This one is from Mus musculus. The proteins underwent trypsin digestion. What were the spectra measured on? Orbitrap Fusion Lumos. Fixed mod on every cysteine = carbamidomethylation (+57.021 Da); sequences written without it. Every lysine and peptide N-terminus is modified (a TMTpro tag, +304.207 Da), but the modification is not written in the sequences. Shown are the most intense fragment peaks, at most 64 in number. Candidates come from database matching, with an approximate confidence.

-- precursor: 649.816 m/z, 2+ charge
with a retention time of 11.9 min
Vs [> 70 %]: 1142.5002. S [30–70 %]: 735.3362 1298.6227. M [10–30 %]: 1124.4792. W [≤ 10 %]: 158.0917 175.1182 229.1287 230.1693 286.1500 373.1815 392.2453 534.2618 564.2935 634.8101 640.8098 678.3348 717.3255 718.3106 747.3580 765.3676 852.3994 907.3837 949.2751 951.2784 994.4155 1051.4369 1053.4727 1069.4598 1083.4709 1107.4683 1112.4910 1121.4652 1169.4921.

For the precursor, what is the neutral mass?
Applying (m/z − 1.00728) × 2 yields 1297.617 Da.

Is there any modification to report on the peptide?
No reportable modification.

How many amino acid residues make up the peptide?
Number of residues: 12.

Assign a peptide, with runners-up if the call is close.
SGDGGSSGSGAR
Assignment confidence: confident

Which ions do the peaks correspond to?
m/z 158.09: y1-NH3
m/z 175.12: y1
m/z 229.13: y2-NH3
m/z 286.15: y3-NH3
m/z 373.18: y4-NH3
m/z 392.25: b1
m/z 534.26: y6
m/z 564.29: b3
m/z 640.81: precursor-H2O++
m/z 678.33: b5
m/z 717.33: y9-H2O
m/z 718.31: y9-NH3
m/z 735.34: y9
m/z 747.36: b6-H2O
m/z 765.37: b6
m/z 852.40: b7
m/z 907.38: y11
m/z 1053.47: b10
m/z 1298.62: precursor

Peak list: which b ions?
b1, b3, b5, b6, b7 and b10.

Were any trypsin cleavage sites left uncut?
None present.

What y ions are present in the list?
y1, y6, y9 and y11.